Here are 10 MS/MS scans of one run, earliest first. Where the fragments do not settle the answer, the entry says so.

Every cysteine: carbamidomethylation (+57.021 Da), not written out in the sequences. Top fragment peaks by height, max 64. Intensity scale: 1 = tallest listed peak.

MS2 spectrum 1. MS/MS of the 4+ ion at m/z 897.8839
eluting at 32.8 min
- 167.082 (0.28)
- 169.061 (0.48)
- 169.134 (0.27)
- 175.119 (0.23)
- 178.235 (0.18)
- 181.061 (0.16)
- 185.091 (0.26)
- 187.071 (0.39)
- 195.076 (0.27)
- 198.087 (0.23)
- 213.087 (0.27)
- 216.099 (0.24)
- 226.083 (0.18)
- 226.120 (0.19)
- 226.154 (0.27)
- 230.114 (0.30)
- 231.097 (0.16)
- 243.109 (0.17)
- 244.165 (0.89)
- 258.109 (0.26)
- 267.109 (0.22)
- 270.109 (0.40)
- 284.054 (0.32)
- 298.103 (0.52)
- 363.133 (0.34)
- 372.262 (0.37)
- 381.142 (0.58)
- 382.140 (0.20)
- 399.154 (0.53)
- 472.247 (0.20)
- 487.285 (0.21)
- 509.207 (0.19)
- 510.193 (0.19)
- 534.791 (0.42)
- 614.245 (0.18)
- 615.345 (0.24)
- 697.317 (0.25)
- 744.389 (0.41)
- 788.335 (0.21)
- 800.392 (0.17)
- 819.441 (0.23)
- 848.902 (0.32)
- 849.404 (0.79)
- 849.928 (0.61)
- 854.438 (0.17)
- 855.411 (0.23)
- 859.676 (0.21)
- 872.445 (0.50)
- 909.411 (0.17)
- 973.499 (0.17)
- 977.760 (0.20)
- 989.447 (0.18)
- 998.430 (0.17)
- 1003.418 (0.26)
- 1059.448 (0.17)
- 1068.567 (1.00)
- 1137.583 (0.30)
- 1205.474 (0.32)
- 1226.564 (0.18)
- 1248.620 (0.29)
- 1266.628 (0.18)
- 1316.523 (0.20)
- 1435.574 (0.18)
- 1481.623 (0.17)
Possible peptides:
1. EGETQSGTFEHESQSDFQNSQS(+79.97)PVQEQDKPK, low
2. EGETQSGTFEHES(+79.97)QSDFQNSQSPVQEQDKPK, very low
3. EGETQSGTFEHESQS(+79.97)DFQNSQSPVQEQDKPK, very low
4. EGETQS(+79.97)GTFEHESQSDFQNSQSPVQEQDKPK, very low
The doubt is over which residue is modified.
Marked peaks for the leading candidate: {"169.061": "b2-H2O", "187.071": "b2", "226.154": "y2-H2O", "244.165": "y2", "298.103": "b3-H2O", "372.262": "y3", "399.154": "b4-H2O", "487.285": "y4", "534.791": "y9^2", "614.245": "b6-H2O", "615.345": "y5", "697.317": "PVQEQD internal", "744.389": "y6", "854.438": "y7-H2O", "872.445": "y7", "1068.567": "y9", "1137.583": "y10-H3PO4"}

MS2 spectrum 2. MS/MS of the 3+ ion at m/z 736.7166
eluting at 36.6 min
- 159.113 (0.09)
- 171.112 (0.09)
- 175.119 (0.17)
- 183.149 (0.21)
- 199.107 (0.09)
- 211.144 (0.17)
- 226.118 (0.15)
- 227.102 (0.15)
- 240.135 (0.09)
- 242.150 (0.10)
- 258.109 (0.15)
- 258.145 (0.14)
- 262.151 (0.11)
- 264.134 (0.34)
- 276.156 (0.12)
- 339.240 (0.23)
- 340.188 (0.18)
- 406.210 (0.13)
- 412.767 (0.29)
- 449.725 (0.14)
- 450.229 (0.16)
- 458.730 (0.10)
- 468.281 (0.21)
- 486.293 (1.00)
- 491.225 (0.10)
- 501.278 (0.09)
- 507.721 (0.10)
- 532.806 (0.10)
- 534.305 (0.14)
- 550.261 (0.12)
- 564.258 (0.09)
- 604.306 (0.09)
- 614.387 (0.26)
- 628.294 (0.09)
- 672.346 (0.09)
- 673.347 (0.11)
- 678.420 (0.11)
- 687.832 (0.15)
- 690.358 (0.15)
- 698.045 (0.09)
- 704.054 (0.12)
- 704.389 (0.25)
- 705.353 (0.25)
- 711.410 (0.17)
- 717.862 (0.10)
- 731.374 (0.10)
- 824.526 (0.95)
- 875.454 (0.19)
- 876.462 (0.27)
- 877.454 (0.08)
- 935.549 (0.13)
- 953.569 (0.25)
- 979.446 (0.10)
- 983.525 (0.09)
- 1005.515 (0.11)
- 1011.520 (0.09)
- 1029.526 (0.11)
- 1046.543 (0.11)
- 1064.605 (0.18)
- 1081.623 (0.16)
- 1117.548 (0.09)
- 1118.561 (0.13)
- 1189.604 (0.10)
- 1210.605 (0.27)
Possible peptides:
1. KNYKSS(+79.97)PEIQEPIKPLEK, moderate
2. KNYKS(+79.97)SPEIQEPIKPLEK, very low
The doubt is over which residue is modified.
Source protein: RAB11-binding protein RELCH (Relch, Q148V7)
Protein's organism: Mus musculus
Marked peaks for the leading candidate: {"183.149": "PI-CO internal", "199.107": "PE-CO internal", "211.144": "PI internal", "226.118": "b2-NH3", "227.102": "PE internal", "242.150": "IQ internal", "258.109": "QE internal", "258.145": "y2-H2O", "276.156": "y2", "339.240": "PIK internal", "340.188": "PEI internal", "406.210": "b3", "412.767": "y7^2", "458.730": "b8-H3PO4^2", "468.281": "y4-H2O", "486.293": "y4", "507.721": "b8^2", "532.806": "y9-NH3^2", "534.305": "b4", "564.258": "b9^2", "604.306": "b5-NH3", "614.387": "y5", "628.294": "b10^2", "678.420": "PIKPLE internal", "690.358": "b6-H3PO4", "704.054": "prec-H3PO4^3", "704.389": "prec-H3PO4^3 M+1", "824.526": "y7", "935.549": "y8-H2O", "953.569": "y8", "1064.605": "y9-NH3", "1081.623": "y9"}

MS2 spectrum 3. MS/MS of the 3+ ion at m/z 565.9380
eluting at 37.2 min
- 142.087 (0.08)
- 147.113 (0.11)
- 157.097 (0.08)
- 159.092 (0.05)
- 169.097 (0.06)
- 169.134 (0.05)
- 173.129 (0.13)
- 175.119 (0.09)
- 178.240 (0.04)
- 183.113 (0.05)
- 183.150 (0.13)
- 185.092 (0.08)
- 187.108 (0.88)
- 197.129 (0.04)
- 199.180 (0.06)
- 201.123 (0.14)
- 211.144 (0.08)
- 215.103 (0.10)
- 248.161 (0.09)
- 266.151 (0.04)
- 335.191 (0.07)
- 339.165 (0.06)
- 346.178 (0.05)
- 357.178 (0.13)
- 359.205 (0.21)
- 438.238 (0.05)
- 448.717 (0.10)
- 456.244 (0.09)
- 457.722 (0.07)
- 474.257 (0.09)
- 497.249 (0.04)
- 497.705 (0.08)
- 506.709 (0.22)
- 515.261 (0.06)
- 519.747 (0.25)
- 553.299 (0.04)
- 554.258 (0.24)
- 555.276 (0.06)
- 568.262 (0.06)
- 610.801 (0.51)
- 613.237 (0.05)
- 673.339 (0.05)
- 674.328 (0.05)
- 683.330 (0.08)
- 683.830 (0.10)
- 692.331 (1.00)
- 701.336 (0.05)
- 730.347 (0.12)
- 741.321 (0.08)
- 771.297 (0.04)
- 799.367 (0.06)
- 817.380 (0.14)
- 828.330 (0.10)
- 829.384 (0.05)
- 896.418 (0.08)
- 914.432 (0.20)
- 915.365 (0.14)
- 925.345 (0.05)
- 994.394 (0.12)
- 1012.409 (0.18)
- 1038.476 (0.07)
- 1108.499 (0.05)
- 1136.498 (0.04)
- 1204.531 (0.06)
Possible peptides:
1. VTSSVPLPSGGTSS(+79.97)PSR, moderate
2. VTSSVPLPSGGTS(+79.97)SPSR, very low
The doubt is over which residue is modified.
Source protein: Sorting nexin-17 (Snx17, Q8BVL3)
Protein's organism: Mus musculus
Marked peaks for the leading candidate: {"173.129": "a2", "175.119": "y1", "183.113": "b2-H2O", "201.123": "b2", "357.178": "b4-H2O", "359.205": "y3", "456.244": "b5-H2O", "457.722": "y10-H3PO4^2", "474.257": "b5", "497.705": "y10-H2O^2", "506.709": "y10^2", "515.261": "y5-H3PO4", "553.299": "b6-H2O", "613.237": "y5", "673.339": "y7-H3PO4", "730.347": "y8-H3PO4", "771.297": "y7", "817.380": "y9-H3PO4", "828.330": "y8", "914.432": "y10-H3PO4", "915.365": "y9", "994.394": "y10-H2O", "1012.409": "y10", "1204.531": "y12-H2O"}

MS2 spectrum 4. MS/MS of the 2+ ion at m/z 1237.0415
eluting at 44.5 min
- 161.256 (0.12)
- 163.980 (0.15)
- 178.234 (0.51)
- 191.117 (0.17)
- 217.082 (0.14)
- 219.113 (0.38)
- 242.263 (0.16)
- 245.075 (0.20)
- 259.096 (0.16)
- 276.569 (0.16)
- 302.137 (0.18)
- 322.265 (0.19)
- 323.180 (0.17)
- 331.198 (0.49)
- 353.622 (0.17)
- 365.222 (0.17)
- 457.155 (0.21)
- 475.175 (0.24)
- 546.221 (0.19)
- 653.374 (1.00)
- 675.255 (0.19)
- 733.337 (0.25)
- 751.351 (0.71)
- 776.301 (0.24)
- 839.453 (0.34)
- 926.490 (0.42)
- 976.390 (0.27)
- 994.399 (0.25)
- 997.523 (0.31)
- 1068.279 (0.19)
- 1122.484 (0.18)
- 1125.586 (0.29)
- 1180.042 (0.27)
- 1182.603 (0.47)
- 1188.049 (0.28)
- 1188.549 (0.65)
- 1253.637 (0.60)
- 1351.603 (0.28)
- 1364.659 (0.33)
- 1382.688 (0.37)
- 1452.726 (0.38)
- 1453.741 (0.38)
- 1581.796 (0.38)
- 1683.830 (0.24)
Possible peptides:
1. AFTDEETEAQAGQASWPRS(+79.97)PSK, very high
Calculated mass: 2472.0595 Da
Source protein: Dystrophia myotonica WD repeat-containing protein (Dmwd, Q08274)
Protein's organism: Mus musculus
Order taken from the database: A1-F2, T3-A9, A11-W16, P17-S19, P20-K22
Marked peaks: {"191.117": "a2", "217.082": "TD internal", "219.113": "b2", "245.075": "DE internal", "302.137": "TEA internal", "331.198": "y3", "546.221": "b5-H2O", "653.374": "y6-H3PO4", "675.255": "b6-H2O", "733.337": "y6-H2O", "751.351": "y6", "776.301": "b7-H2O", "839.453": "y7-H3PO4", "926.490": "y8-H3PO4", "976.390": "b9-H2O", "994.399": "b9", "997.523": "y9-H3PO4", "1125.586": "y10-H3PO4", "1182.603": "y11-H3PO4", "1188.049": "prec-H3PO4^2", "1188.549": "prec-H3PO4^2 M+1", "1253.637": "y12-H3PO4", "1351.603": "y12", "1452.726": "y14-H3PO4", "1453.741": "y14-H3PO4 M+1"}

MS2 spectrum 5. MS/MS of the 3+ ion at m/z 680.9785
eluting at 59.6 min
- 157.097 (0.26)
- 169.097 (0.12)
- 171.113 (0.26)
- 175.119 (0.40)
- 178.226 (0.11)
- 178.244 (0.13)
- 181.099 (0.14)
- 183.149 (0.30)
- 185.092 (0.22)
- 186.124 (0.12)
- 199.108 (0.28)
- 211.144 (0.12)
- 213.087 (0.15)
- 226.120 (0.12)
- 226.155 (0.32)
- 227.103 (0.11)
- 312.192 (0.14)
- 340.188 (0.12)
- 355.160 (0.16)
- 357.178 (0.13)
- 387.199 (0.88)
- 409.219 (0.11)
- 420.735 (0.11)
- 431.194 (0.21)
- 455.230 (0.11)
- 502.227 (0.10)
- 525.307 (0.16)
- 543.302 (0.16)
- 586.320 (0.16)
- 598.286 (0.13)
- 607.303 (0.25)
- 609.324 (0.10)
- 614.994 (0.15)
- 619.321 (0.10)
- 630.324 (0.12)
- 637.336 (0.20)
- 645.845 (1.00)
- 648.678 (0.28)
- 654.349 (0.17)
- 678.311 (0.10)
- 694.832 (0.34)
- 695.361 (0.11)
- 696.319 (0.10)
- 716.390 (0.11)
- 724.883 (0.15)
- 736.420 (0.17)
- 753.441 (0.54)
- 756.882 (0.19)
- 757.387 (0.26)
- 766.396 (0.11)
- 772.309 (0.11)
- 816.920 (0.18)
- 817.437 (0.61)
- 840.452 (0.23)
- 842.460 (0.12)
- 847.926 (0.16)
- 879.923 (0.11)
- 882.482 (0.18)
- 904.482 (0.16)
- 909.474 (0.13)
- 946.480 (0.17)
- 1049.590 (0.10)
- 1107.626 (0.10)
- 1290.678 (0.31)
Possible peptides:
1. SPYT(+79.97)PDEPKEPIWVM(+15.99)R, high
Calculated mass: 2039.9064 Da
Source protein: Amyloid-beta A4 precursor protein-binding family A member 1 (Apba1, B2RUJ5)
Protein's organism: Mus musculus
Order taken from the database: S1-P2, Y3-T4, P5-E7, P8-K9, P11-I12, W13-M15
Marked peaks: {"157.097": "a2", "175.119": "y1", "185.092": "b2", "340.188": "EPI internal", "409.219": "y6^2", "431.194": "b4-H3PO4", "543.302": "y4-CH4SO", "586.320": "y9^2", "607.303": "y4", "696.319": "PDEPKE internal", "724.883": "y12-CH4SO^2", "753.441": "y6-CH4SO", "756.882": "y12^2", "757.387": "y12^2 M+1", "772.309": "b7-H3PO4", "817.437": "y6", "879.923": "y14-H3PO4^2", "882.482": "y7-CH4SO", "946.480": "y7", "1107.626": "y9-CH4SO"}

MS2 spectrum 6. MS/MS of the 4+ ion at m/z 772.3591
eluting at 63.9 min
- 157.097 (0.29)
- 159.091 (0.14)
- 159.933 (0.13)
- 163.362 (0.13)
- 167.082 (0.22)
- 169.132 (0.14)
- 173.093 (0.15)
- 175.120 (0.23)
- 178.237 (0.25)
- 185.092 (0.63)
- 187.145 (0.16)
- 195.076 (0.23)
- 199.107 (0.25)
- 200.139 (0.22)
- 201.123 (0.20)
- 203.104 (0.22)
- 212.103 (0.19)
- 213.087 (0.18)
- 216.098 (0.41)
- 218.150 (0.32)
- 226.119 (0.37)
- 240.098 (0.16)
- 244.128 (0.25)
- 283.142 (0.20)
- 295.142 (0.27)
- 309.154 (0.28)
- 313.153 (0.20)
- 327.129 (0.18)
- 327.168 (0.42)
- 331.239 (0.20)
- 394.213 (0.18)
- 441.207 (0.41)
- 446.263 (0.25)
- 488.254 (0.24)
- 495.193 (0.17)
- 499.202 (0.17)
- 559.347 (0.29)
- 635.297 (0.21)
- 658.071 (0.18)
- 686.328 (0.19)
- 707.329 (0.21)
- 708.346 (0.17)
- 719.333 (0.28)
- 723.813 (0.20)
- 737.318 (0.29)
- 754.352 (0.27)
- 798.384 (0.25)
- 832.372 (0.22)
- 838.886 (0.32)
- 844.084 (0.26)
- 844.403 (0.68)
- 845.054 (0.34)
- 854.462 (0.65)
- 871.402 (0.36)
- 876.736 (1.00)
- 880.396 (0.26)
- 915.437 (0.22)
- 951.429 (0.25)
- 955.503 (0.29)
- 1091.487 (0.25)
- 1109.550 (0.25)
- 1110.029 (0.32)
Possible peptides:
1. AATTNPSQGEDLKMDEGNFKT(+79.97)PDIDLAK, high
Calculated mass: 3085.3951 Da
Source protein: Neural cell adhesion molecule 1 (Ncam1, P13595)
Protein's organism: Mus musculus
Order taken from the database: A1-T3, T4-N5, P6-L12, K13-D23, A27-K28
Marked peaks: {"200.139": "y2-H2O", "201.123": "y2-NH3", "218.150": "y2", "226.119": "b3-H2O", "244.128": "b3", "295.142": "TNP-H2O internal", "313.153": "TNP internal", "327.168": "b4-H2O", "331.239": "y3", "441.207": "b5-H2O", "446.263": "y4", "488.254": "DLKM internal", "559.347": "y5", "854.462": "y8-H3PO4", "876.736": "y23^3", "951.429": "y16^2", "1109.550": "y20-H3PO4^2"}

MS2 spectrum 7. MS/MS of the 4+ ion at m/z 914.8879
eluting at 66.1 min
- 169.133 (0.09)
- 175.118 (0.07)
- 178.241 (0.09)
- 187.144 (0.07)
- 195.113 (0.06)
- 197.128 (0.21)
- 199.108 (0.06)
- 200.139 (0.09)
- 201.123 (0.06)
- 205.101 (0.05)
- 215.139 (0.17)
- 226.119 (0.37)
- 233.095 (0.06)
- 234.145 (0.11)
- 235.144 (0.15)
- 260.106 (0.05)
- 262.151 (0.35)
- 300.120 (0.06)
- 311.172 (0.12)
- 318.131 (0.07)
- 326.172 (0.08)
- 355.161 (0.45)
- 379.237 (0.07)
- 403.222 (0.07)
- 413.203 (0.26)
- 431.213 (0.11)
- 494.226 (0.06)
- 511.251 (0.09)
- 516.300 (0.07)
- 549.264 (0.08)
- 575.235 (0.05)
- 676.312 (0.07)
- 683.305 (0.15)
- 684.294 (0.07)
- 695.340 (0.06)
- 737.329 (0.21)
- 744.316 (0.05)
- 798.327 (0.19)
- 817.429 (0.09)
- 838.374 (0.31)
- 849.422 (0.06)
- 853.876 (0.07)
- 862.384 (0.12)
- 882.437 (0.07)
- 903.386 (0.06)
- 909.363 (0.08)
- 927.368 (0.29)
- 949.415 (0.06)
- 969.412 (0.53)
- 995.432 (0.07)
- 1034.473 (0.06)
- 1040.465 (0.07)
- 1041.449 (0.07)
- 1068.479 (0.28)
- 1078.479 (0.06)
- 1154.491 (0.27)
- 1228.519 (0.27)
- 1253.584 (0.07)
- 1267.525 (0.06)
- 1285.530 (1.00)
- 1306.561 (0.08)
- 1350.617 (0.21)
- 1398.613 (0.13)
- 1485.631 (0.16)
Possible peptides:
1. YVS(+79.97)SDGTEKEEVTMQGMPQEPVNIEDGDNYSK, very low
2. YVSS(+79.97)DGTEKEEVTMQGMPQEPVNIEDGDNYSK, very low
3. YVSSDGT(+79.97)EKEEVTMQGMPQEPVNIEDGDNYSK, very low
The doubt is over which residue is modified.
Source protein: Ankyrin-2 (Ank2, Q8C8R3)
Protein's organism: Mus musculus
Marked peaks for the leading candidate: {"199.108": "y3^2", "234.145": "y2", "235.144": "a2", "311.172": "PVN internal", "326.172": "EPV internal", "355.161": "PQE internal", "494.226": "y4-NH3", "511.251": "y4", "683.305": "y6", "798.327": "y7", "862.384": "b16-H3PO4^2", "909.363": "y8-H2O", "927.368": "y8", "1078.479": "b10-H3PO4", "1154.491": "y10", "1350.617": "y12"}

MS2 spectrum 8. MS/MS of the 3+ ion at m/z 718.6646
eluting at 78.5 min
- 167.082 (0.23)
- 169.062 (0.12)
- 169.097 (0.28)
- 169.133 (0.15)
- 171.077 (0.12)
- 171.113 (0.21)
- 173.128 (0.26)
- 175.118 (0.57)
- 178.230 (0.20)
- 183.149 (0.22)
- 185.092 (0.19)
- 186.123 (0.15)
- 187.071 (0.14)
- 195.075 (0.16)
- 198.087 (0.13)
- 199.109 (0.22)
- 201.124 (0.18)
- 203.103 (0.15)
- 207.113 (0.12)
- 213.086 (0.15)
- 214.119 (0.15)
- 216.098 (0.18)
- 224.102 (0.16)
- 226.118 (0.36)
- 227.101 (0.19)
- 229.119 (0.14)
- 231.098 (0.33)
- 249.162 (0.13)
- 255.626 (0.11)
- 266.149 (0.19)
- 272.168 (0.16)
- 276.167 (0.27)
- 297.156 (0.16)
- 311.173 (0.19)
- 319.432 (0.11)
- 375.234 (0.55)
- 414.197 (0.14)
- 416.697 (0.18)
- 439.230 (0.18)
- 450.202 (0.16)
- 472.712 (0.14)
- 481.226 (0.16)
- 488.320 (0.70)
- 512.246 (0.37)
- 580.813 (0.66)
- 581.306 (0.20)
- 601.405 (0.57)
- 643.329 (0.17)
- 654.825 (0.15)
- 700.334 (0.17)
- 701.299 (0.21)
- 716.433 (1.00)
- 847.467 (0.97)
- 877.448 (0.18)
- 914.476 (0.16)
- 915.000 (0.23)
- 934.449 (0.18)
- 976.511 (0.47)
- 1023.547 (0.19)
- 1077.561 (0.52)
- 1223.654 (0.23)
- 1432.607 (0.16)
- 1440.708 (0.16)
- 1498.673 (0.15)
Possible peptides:
1. QSLNS(+79.97)PSPGETEMDLLVTR, moderate
2. QSLNSPS(+79.97)PGETEMDLLVTR, very low
The doubt is over which residue is modified.
Marked peaks for the leading candidate: {"167.082": "PS-H2O internal", "169.062": "GE-H2O internal", "173.128": "SL-CO internal", "175.118": "y1", "185.092": "PS internal", "187.071": "GE internal", "198.087": "b2-H2O", "201.124": "SL internal", "203.103": "ET-CO internal", "213.086": "ET-H2O internal", "216.098": "b2", "229.119": "DL internal", "231.098": "ET internal", "276.167": "y2", "311.173": "b3-H2O", "375.234": "y3", "488.320": "y4", "512.246": "b5-H3PO4", "601.405": "y5", "716.433": "y6", "847.467": "y7", "976.511": "y8", "1077.561": "y9"}

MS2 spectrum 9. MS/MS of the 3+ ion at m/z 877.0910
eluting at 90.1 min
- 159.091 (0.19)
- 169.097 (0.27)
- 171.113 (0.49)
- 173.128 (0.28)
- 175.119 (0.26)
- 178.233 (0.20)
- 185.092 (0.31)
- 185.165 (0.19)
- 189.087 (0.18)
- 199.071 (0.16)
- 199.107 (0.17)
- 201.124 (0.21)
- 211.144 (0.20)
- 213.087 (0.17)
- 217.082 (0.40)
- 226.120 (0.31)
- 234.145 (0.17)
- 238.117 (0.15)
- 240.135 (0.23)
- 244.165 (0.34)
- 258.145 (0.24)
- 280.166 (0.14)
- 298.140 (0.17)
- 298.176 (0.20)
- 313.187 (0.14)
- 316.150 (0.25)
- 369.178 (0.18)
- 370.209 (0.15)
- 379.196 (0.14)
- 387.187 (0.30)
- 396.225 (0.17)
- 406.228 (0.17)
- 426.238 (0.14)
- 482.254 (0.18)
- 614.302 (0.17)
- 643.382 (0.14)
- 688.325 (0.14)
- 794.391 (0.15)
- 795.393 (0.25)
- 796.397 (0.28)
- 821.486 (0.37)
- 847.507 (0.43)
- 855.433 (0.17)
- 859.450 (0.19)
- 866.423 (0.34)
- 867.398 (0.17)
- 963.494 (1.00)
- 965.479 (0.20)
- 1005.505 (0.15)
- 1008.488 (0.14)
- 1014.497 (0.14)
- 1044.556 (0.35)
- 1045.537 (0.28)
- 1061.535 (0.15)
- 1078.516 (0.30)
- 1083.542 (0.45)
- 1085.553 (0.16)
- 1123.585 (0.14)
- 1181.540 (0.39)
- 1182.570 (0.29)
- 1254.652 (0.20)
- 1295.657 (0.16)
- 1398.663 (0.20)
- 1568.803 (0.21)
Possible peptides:
1. AVSEVSINRSLDS(+79.97)LDPAGLLTS(+79.97)PK, low
2. AVSEVS(+79.97)INRSLDSLDPAGLLTS(+79.97)PK, very low
3. AVSEVSINRS(+79.97)LDSLDPAGLLTS(+79.97)PK, very low
The doubt is over which residue is modified.
Source protein: Disks large-associated protein 1 (Dlgap1, Q9D415)
Protein's organism: Mus musculus
Marked peaks for the leading candidate: {"171.113": "b2", "226.120": "PAG internal", "240.135": "b3-H2O", "244.165": "y2", "258.145": "b3", "298.140": "VSE-H2O internal", "313.187": "y3-H3PO4", "316.150": "VSE internal", "369.178": "b4-H2O", "387.187": "b4", "482.254": "y9^2", "688.325": "y13-H3PO4^2", "795.393": "y7", "866.423": "y8", "963.494": "y9", "1078.516": "y10", "1254.652": "b12-NH3", "1568.803": "b15-H3PO4"}

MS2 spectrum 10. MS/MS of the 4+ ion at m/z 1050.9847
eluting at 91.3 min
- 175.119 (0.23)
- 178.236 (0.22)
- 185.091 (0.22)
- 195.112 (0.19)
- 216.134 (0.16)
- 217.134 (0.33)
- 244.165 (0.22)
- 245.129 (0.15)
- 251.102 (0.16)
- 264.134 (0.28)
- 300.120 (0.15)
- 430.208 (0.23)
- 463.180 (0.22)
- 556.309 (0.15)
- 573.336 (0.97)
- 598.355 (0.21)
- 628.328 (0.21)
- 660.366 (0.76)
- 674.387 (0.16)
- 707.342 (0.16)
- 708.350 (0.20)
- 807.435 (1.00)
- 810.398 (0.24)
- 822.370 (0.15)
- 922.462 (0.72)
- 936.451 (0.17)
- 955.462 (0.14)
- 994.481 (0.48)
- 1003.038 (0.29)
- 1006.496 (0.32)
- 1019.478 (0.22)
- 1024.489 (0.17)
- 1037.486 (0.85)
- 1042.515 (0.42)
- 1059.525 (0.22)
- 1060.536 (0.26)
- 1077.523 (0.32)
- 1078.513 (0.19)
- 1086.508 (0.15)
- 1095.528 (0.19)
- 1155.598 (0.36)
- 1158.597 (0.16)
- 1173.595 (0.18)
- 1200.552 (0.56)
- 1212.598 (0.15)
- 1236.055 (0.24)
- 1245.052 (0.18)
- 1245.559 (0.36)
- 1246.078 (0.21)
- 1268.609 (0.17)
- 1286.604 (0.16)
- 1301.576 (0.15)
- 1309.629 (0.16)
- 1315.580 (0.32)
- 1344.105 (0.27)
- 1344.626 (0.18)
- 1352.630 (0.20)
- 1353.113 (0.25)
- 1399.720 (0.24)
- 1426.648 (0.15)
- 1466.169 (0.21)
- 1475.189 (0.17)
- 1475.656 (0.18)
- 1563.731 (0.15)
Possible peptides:
1. VKEFGISPSDIPFSQGGGSRPDLS(+79.97)PSYDYDDFSPSITR, low
2. VKEFGIS(+79.97)PSDIPFSQGGGSRPDLSPSYDYDDFSPSITR, very low
3. VKEFGISPSDIPFSQGGGS(+79.97)RPDLSPSYDYDDFSPSITR, very low
4. VKEFGISPSDIPFSQGGGSRPDLSPS(+79.97)YDYDDFSPSITR, very low
The doubt is over which residue is modified.
Marked peaks for the leading candidate: {"175.119": "y1", "185.091": "SP internal", "217.134": "PF-CO internal", "245.129": "PF internal", "251.102": "SY internal", "300.120": "PSD internal", "463.180": "PSYD internal", "556.309": "y5-NH3", "573.336": "y5", "660.366": "y6", "674.387": "b6", "807.435": "y7", "922.462": "y8", "1019.478": "y9-H2O", "1037.486": "y9", "1042.515": "b10-H2O", "1060.536": "b10", "1155.598": "b11-H2O", "1200.552": "y10", "1236.055": "y23-H3PO4^2", "1315.580": "y11", "1399.720": "b13-H2O"}

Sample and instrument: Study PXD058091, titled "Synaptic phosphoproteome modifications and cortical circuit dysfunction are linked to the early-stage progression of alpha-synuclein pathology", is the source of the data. Species: Mus musculus. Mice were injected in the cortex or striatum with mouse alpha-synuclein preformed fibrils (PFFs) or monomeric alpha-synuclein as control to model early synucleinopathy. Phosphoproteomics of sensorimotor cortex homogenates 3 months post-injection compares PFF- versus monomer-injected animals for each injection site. The sample was digested using trypsin. Recorded with HCD fragmentation (instrument: Orbitrap Fusion Lumos).